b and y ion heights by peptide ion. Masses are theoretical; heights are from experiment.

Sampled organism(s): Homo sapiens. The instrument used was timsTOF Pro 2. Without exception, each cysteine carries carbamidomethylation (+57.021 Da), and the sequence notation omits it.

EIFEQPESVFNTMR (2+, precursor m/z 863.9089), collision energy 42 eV
243.134 64 b2
519.245 62 b4
521.250 37 y4
647.304 64 b5
668.318 55 y5
767.387 36 y6
854.419 53 y7
960.431 36 b8
983.461 26 y8
1080.514 100 y9
1208.573 4 y10
1337.615 32 y11

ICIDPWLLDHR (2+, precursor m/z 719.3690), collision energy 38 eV
274.122 87 b2
312.178 50 y2
387.206 42 b3
427.205 35 y3
502.233 100 b4
540.289 78 y4
653.373 35 y5
785.365 36 b6
839.452 53 y6
898.449 45 b7
936.505 78 y7
1051.532 50 y8
1164.616 48 y9

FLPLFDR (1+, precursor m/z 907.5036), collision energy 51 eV
290.146 52 y2
358.213 100 b3
437.214 52 y3
618.365 48 b5
647.351 62 y5
733.392 73 b6
760.435 40 y6

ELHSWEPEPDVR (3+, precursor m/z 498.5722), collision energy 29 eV
274.187 31 y2
356.685 56 y6++
380.193 18 b3
389.214 21 y3
467.225 14 b4
486.267 100 y4
615.310 17 y5
653.304 24 b5
712.362 49 y6
782.347 37 b6

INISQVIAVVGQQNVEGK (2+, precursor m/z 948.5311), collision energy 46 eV
228.134 57 b2
333.177 27 y3
341.218 41 b3
428.250 59 b4
432.245 39 y4
546.288 38 y5
556.309 69 b5
655.377 77 b6
674.347 24 y6
768.461 42 b7
802.405 21 y7
839.499 82 b8
859.427 100 y8
938.567 38 b9
958.495 41 y9
1037.635 59 b10
1057.564 4 y10
1128.601 74 y11
1241.685 22 y12
1340.753 28 y13
1555.844 27 y15
1668.928 22 y16

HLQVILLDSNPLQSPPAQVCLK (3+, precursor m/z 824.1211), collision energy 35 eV
456.752 85 y8++
466.782 100 b8++
519.296 87 y4
564.298 53 y10++
567.319 69 b10++
591.361 63 b5
615.846 65 b11++
647.354 55 y5
669.366 88 y12++
672.388 49 b12++
704.445 46 b6
718.392 35 y6
815.444 34 y7
817.529 19 b7
912.497 53 y8
912.504 27 b17++
932.556 15 b8
999.529 44 y9
1127.588 35 y10
1133.631 27 b10
1337.725 50 y12
1471.827 27 b13

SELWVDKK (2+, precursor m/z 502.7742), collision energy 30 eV
217.082 87 b2
275.208 55 y2
330.166 80 b3
390.235 93 y3
489.303 83 y4
516.245 100 b4
615.314 45 b5
675.382 56 y5
788.466 81 y6
858.436 39 b7

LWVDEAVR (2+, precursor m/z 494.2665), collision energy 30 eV
300.171 17 b2
345.224 6 y3
474.267 40 y4
589.294 59 y5
688.362 100 y6
874.442 23 y7

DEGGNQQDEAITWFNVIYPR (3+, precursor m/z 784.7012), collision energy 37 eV
435.235 36 y3
473.163 97 b5
548.319 51 y4
647.388 48 y5
729.280 30 b7
761.430 54 y6
812.412 100 y13++
844.307 50 b8
908.499 72 y7
973.349 48 b9
1044.386 76 b10
1094.578 74 y8
1157.471 44 b11
1195.626 27 y9
1258.518 42 b12

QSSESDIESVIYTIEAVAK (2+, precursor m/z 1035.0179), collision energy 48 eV
388.255 100 y4
432.173 59 b4
517.298 45 y5
630.382 65 y6
634.231 33 b6
731.430 47 y7
747.316 62 b7
894.493 32 y8
963.390 18 b9
1007.577 49 y9
1106.646 35 y10
1175.543 33 b11
1193.678 22 y11
1322.720 31 y12

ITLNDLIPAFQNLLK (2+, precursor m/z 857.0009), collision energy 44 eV
215.139 65 b2
260.197 61 y2
442.266 53 b4
487.324 54 y4
557.293 82 b5
615.382 43 y5
670.377 89 b6
762.451 68 y6
783.461 27 b7
833.488 8 y7
930.541 100 y8
1043.625 31 y9
1156.709 19 y10
1385.779 29 y12